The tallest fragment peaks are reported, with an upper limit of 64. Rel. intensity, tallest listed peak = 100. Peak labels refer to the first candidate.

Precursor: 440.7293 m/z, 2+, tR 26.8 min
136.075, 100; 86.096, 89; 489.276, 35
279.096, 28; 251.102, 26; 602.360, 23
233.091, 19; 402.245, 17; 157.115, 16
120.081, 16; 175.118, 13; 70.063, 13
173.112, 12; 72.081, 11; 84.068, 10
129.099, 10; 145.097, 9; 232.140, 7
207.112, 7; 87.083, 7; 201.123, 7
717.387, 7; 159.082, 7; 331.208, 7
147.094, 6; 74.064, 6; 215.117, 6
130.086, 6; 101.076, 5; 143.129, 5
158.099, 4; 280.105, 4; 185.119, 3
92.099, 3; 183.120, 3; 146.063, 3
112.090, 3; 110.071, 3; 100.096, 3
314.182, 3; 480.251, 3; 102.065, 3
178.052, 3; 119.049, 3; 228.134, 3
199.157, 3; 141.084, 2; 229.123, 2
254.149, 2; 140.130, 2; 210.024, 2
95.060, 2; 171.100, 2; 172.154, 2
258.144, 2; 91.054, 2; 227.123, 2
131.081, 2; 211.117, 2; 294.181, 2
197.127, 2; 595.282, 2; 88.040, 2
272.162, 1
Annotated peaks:
ion	m/z
y1 +R	175.12
y3 +NL	402.25
y4 +S	489.28
y5 +L	602.36
y6 +D	717.39
b2 +YD	279.10
a2	251.10
int LS	201.12
int NL	228.13
imm L/I	86.10
imm D	88.04
imm Y	136.08
Top candidate: YDLSNLR
Assignment confidence: 98%
Runners-up: nothing close
Chemical formula: C38H61N11O13
Precursor error: -1.1 ppm
Explained intensity: 57%
Taxon: Mus musculus

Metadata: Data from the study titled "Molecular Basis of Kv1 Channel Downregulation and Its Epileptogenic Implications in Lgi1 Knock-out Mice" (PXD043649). The sample material stems from Mus musculus. Sample conditions: extract: anti-Kv1.2 immunoprecipitate (CHAPS-solubilised). Digested with trypsin. Tandem mass spectra were obtained on Q Exactive.